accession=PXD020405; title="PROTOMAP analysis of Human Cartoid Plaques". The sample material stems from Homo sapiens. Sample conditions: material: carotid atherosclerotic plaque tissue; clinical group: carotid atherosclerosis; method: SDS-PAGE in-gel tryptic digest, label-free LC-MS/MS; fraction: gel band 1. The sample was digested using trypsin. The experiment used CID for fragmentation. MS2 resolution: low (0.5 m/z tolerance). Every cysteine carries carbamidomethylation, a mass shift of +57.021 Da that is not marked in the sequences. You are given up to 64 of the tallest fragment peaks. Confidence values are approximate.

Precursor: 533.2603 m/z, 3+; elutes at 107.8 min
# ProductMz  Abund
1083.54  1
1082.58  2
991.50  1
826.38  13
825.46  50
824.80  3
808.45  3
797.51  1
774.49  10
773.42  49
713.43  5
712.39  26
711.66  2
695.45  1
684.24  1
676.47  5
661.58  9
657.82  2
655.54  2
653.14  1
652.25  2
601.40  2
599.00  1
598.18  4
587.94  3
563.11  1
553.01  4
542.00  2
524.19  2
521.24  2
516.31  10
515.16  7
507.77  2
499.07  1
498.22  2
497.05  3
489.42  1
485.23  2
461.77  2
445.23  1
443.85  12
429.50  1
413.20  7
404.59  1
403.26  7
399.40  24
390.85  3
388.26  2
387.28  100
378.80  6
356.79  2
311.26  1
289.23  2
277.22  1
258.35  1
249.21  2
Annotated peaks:
403.26  y4+
516.31  y5+ +L
676.47  y6+ +C
773.42  y7+ +P
387.28  y7++
443.85  y8++ +I
587.94  y10++ +CQ
661.58  y11++ +F
712.39  b5+
825.46  b6+ +I
413.20  b6++
1082.58  b8+ +PC
542.00  b8++
808.45  b6-NH3+
249.21  a2+
713.43  b5+ iso1
774.49  y7+ iso1
826.38  b6+ iso1
1083.54  b8+ iso1
Proposed sequence: IYFCQIPCLNGGR (prob. 99%)
Formula: C70H108N20O19S2
Calculated mass: 1596.7541 Da
Precursor error: +3.1 ppm
Matched intensity: 76%
Backbone bonds with an ion: 7 of 12
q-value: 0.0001
Order not shown by the fragments: I1-Y2, C4-Q5, N10-R13